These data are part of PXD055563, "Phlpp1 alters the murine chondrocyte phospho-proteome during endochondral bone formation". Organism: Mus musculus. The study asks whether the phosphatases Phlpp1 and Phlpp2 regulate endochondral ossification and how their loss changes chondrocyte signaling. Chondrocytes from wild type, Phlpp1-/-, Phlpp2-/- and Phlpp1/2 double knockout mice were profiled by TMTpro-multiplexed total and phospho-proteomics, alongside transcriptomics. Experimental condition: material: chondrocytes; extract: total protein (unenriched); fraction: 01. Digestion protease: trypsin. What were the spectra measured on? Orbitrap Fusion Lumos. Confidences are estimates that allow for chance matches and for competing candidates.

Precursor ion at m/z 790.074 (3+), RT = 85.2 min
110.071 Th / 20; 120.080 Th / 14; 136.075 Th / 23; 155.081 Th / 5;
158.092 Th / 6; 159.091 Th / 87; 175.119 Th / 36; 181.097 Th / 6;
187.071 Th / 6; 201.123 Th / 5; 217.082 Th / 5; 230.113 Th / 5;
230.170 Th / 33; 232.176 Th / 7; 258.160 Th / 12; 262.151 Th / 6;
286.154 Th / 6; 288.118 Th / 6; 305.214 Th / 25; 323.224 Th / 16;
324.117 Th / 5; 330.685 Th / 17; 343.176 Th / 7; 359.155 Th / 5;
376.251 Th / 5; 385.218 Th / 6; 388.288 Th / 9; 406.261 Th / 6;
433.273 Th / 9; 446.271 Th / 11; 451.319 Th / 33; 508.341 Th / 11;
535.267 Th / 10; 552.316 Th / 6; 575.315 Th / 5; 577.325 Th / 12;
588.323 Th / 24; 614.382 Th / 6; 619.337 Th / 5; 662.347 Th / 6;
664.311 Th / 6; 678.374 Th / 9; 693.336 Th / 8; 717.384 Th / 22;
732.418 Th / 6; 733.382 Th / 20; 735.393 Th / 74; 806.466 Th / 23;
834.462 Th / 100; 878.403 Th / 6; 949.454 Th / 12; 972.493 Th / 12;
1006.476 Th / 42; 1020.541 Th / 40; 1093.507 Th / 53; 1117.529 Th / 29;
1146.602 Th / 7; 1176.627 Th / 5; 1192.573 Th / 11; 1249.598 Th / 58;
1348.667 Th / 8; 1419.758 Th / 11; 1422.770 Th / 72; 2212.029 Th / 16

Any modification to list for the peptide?
Yes, the peptide has a TMTpro tag on the N-terminus.

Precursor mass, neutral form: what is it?
2367.200 Da, where the mass equals 3 times (m/z − 1.00728).

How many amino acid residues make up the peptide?
21 amino acid residues.

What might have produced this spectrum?
1) [TMTpro]-GTNTGVWVGVSGSEASEALSR | 98%

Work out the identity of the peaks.
158.092 y1-NH3 | 159.091 Imm-W | 175.119 y1 | 201.123 LS internal | 217.082 SE internal | 258.160 VW-CO internal | 262.151 y2 | 286.154 VW internal | 288.118 SEA internal | 305.214 cleaved tag | 343.176 GVW internal | 359.155 ASEA internal | 446.271 y4 | 575.315 y5 | 577.325 b3 | 662.347 y6 | 678.374 b4 | 717.384 b5-H2O | 733.382 y7 | 735.393 b5 | 806.466 a6 | 834.462 b6 | 949.454 y9 | 1006.476 y10 | 1020.541 b7 | 1093.507 y11 | 1176.627 b9 | 1192.573 y12 | 1249.598 y13 | 1348.667 y14 | 1419.758 b12

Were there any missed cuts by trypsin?
Count: 0.

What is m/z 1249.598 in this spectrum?
The annotation at m/z 1249.598 is y13, which stands for the last 13 residues (GVSGSEASEALSR), charge 1+.

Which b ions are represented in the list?
b3, b4, b5, b6, b7, b9 and b12.